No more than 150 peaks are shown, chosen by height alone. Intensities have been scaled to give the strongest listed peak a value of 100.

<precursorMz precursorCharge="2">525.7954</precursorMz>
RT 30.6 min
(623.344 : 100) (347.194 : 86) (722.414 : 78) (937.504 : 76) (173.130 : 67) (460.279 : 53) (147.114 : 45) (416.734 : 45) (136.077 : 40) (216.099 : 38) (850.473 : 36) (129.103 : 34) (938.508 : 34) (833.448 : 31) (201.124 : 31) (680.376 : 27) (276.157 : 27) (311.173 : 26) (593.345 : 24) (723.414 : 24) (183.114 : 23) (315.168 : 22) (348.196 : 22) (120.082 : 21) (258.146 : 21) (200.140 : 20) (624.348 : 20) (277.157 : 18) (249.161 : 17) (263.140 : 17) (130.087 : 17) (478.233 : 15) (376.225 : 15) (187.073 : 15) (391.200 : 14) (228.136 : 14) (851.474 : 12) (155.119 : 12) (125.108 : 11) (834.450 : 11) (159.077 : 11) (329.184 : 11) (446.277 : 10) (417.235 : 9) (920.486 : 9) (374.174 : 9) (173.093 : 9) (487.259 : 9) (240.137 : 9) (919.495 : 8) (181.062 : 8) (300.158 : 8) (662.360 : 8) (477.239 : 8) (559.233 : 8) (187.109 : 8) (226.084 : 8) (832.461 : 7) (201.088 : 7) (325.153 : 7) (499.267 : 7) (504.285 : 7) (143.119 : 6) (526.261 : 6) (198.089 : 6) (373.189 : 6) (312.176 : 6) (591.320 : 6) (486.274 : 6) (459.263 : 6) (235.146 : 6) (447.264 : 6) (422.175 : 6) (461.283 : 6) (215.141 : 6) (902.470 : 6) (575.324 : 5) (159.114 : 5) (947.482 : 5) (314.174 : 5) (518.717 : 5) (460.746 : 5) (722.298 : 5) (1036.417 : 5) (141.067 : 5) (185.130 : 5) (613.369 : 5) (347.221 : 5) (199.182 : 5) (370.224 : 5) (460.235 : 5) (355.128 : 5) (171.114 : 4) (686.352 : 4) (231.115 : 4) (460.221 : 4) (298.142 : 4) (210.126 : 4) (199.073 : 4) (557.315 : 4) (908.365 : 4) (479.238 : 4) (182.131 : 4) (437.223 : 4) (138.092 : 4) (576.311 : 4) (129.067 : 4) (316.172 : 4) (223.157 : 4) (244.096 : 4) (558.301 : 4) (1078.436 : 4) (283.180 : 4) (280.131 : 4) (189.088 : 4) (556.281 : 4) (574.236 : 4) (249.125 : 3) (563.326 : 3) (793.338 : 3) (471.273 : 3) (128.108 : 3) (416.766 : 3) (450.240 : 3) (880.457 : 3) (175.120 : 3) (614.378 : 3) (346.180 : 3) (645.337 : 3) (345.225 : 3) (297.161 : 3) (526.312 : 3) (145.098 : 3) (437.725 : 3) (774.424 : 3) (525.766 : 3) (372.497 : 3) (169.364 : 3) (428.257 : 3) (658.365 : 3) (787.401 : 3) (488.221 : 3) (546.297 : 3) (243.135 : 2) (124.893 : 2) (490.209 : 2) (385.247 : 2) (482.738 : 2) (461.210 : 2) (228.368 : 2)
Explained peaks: y1 +K = 147.114, y2 +E = 276.157, y3 +A = 347.194, y4 +I = 460.279, y5 +Y = 623.344, y6 +V = 722.414, y7 +Q = 850.473, y8 +S = 937.504, b2 +LS = 201.124, b3 +Q = 329.184, b4 +V = 428.257, b5 +Y = 591.320, y1-H2O = 129.103, y1-NH3 = 130.087, y2-H2O = 258.146, y7-H2O = 832.461, y7-NH3 = 833.448, y7-H2O 2+ = 416.734, y8-H2O = 919.495, y8-NH3 = 920.486, y8-NH3 2+ = 460.746, b2-H2O = 183.114, b3-H2O = 311.173, a2 = 173.130, a5 = 563.326, internal AE-CO = 173.093, internal IA = 185.130, internal SQ-H2O = 198.089, internal QV-CO = 200.140, internal AE = 201.088, internal SQ = 216.099, internal QV = 228.136, internal VY-CO = 235.146, internal YI-CO = 249.161, internal VY = 263.140, internal YI = 277.157, internal IAE = 314.174, internal SQV = 315.168, internal YIA = 348.196, internal VYI = 376.225, internal QVY = 391.200, internal VYIA = 447.264, internal YIAE = 477.239, internal SQVY = 478.233, internal QVYI = 504.285, imm(Y) = 136.077, b3-H2O isotope = 312.176, internal SQV isotope = 316.172, y7-H2O 2+ isotope = 417.235, y4 isotope = 461.283, internal SQVY isotope = 479.238, y5 isotope = 624.348, y6 isotope = 723.414, y7-NH3 isotope = 834.450, y7 isotope = 851.474, y8 isotope = 938.508
Call: LSQVYIAEK
Reliability: near certain
Elemental formula: C48H79N11O15
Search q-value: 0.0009
Precursor neutral mass: 1049.576 Da
Residues the ladder does not order: none

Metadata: Protein digestion was performed with trypsin. Acquisition: HCD on Orbitrap Exploris 480.